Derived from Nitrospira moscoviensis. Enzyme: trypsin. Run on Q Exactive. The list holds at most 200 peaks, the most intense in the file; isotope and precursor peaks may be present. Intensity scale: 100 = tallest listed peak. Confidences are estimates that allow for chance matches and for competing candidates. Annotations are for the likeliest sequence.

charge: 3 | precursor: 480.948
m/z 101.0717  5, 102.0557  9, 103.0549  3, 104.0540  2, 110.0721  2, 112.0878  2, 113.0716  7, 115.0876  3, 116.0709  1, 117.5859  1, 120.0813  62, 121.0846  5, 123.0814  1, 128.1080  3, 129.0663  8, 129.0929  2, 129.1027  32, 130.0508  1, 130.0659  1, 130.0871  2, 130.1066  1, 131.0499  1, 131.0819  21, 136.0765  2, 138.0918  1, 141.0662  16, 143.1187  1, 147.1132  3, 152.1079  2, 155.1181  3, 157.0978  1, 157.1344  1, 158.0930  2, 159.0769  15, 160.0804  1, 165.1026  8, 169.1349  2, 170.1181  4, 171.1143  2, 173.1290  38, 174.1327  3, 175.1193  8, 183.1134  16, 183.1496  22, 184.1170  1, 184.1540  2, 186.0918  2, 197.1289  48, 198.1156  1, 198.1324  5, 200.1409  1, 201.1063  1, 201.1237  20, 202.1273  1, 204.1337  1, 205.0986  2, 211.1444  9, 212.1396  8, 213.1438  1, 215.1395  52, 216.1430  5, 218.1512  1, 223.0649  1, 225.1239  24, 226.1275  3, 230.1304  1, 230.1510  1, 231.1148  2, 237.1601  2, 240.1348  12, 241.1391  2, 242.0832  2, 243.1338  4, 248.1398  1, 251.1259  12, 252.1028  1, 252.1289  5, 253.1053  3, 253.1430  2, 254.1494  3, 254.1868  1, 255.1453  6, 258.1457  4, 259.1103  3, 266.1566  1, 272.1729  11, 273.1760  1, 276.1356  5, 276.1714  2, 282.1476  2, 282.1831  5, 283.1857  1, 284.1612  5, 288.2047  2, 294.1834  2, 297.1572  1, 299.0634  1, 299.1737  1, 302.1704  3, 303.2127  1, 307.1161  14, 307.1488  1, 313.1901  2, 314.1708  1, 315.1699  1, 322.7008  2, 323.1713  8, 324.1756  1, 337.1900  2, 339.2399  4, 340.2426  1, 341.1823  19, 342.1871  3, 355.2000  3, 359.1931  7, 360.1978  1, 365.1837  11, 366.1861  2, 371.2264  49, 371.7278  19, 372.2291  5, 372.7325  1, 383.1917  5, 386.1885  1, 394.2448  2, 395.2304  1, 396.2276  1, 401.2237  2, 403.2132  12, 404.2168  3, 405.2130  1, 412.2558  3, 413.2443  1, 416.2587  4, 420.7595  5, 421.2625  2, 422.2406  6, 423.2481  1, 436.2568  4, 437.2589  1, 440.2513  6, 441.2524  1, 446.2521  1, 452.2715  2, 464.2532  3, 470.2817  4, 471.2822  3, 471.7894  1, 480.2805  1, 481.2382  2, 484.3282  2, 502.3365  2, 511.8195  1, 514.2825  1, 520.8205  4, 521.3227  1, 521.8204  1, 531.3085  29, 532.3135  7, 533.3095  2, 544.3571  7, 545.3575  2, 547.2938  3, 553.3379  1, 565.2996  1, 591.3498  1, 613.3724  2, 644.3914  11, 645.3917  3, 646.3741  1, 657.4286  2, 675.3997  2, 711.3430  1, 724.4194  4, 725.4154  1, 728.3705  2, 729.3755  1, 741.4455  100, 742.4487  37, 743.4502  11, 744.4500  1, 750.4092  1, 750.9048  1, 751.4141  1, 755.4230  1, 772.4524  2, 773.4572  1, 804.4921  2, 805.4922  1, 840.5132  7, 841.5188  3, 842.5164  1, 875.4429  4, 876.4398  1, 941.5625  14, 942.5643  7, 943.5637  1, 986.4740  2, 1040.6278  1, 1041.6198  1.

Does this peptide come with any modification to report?
Nope.

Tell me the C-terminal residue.
It is arginine (R).

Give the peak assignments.
175.12 → y(1) +R
272.17 → y(2) +P
403.21 → y(3) +M
531.31 → y(4) +K
266.16 → y(4) 2+
644.39 → y(5) +I
322.70 → y(5) 2+
741.45 → y(6) +P
371.23 → y(6) 2+
840.51 → y(7) +V
420.76 → y(7) 2+
941.56 → y(8) +T
1040.63 → y(9) +V
520.82 → y(9) 2+
243.13 → b(2) +EL
158.09 → y(1)-NH3
255.15 → y(2)-NH3
386.19 → y(3)-NH3
514.28 → y(4)-NH3
724.42 → y(6)-NH3
225.12 → b(2)-H2O
282.15 → b(3)-H2O
383.19 → b(4)-H2O
102.06 → a(1)
215.14 → a(2)
240.13 → int GTV-H2O
258.15 → int GTV
284.16 → int TVT-H2O
302.17 → int TVT
339.24 → int PIK
359.19 → int GTVT
470.28 → int PIKM
104.05 → M immonium
112.09 → R-NH3 immonium
216.14 → a(2) 13C
226.13 → b(2)-H2O 13C
241.14 → int GTV-H2O 13C
273.18 → y(2) 13C
340.24 → int PIK 13C
360.20 → int GTVT 13C
371.73 → y(6) 2+ 13C
372.23 → y(6) 2+ 13C2
372.73 → y(6) 2+ 13C3
404.22 → y(3) 13C
421.26 → y(7) 2+ 13C
521.32 → y(9) 2+ 13C
521.82 → y(9) 2+ 13C2
532.31 → y(4) 13C
645.39 → y(5) 13C
742.45 → y(6) 13C
743.45 → y(6) 13C2
744.45 → y(6) 13C3
841.52 → y(7) 13C
842.52 → y(7) 13C2
942.56 → y(8) 13C
943.56 → y(8) 13C2

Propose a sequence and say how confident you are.
ELGTVTVPIKMPR (confidence 0.99)

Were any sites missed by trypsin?
missed=1; after K10.